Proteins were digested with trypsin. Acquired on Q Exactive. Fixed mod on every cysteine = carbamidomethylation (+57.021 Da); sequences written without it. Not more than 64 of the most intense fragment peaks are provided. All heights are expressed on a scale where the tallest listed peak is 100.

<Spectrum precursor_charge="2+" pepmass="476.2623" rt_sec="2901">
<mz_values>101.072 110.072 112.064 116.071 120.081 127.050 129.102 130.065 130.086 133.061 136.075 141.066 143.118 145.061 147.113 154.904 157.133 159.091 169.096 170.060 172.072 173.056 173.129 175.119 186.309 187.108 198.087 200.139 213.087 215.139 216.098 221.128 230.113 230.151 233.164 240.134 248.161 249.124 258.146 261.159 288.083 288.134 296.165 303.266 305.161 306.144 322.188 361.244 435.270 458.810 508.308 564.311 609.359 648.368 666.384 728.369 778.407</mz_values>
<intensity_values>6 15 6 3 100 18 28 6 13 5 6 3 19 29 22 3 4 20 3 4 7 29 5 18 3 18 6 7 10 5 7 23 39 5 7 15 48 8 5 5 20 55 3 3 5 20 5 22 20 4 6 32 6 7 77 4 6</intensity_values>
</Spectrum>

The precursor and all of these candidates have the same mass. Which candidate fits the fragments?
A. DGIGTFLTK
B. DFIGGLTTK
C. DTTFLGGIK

A

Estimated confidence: 99%
Ion assignments:
- 120.081: immonium F
- 129.102: y1-18
- 130.086: y1-17
- 145.061: a2
- 147.113: y1
- 173.056: b2
- 215.139: int. LT
- 221.128: int. TF-28
- 230.151: y2-18
- 233.164: int. FL-28
- 248.161: y2
- 249.124: int. TF
- 258.146: a3
- 261.159: int. FL
- 288.134: int. GTF-18
- 306.144: int. GTF
- 361.244: y3
- 508.308: y4
- 609.359: y5
- 648.368: y6-18
- 666.384: y6